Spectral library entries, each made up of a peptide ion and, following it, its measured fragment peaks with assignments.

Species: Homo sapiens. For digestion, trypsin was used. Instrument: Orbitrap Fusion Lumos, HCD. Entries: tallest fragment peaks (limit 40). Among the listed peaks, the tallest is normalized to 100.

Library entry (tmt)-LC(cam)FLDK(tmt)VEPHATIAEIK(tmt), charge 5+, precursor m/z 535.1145
m=878.470;h=5(b5) m=849.480;h=7(b10^2)
m=780.950;h=6(b9^2) m=732.424;h=58(b8^2)
m=731.922;h=3 m=728.407;h=4(b15^3)
m=718.424;h=4 m=701.407;h=3(internal DK(tmt)VE)
m=685.393;h=9(b14^3) m=679.722;h=3
m=667.904;h=10(b7^2) m=661.714;h=5(b13^3)
m=655.709;h=10 m=652.380;h=7
m=650.357;h=7(b3) m=646.377;h=6
m=624.018;h=36(b12^3) m=618.868;h=5
m=618.014;h=47 m=614.687;h=5
m=609.345;h=11 m=608.684;h=4
m=600.393;h=7(y3-H2O) m=590.335;h=20(b11^3)
m=581.003;h=3 m=566.656;h=26(b10^3)
m=557.324;h=8 m=503.286;h=6(b2)
m=489.362;h=27(y2) m=389.196;h=5
m=376.278;h=100(y1) m=375.275;h=4
m=245.184;h=4(y2^2) m=235.119;h=6(internal PH)
m=230.171;h=11(whole tag) m=207.124;h=5(internal PH-CO)
m=197.129;h=5 m=178.328;h=5
m=120.081;h=5(imm(F)) m=110.071;h=5(imm(H))
ID confidence: 99%